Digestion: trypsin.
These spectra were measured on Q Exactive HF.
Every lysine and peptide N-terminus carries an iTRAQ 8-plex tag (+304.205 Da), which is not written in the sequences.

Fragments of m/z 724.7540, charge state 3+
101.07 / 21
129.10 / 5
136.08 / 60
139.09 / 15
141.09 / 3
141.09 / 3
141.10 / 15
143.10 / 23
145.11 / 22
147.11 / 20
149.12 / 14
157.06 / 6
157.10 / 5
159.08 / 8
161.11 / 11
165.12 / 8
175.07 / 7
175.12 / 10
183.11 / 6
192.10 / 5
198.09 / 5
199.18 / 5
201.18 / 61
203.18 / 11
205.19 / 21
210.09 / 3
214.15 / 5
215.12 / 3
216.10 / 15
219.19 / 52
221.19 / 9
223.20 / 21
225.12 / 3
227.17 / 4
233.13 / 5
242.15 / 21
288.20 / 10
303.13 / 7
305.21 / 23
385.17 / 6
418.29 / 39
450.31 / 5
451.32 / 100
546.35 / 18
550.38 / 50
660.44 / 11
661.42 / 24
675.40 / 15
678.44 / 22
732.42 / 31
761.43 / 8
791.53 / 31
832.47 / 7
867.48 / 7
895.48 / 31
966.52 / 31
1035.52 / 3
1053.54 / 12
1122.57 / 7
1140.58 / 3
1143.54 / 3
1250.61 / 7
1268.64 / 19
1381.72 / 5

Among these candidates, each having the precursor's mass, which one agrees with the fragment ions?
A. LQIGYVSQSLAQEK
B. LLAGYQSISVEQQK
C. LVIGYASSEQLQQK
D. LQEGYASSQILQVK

D (LQEGYASSQILQVK).

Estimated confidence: very strong
Ions assigned: 101.07 immonium Q | 136.08 immonium Y | 157.06 int(SS-H2O) | 159.08 int(AS) | 175.07 int(SS) | 198.09 int(SQ-H2O) | 199.18 int(IL-CO) | 214.15 int(QI-CO) | 216.10 int(SQ) | 227.17 int(IL) | 242.15 int(QI) | 303.13 int(SSQ) | 305.21 cleaved tag | 418.29 b1 | 451.32 y1 | 546.35 b2 | 550.38 y2 | 661.42 y3-NH3 | 675.40 b3 | 678.44 y3 | 732.42 b4 | 791.53 y4 | 867.48 a5 | 895.48 b5 | 966.52 b6 | 1053.54 b7 | 1122.57 b8-H2O | 1140.58 b8 | 1250.61 b9-H2O | 1268.64 b9 | 1381.72 b10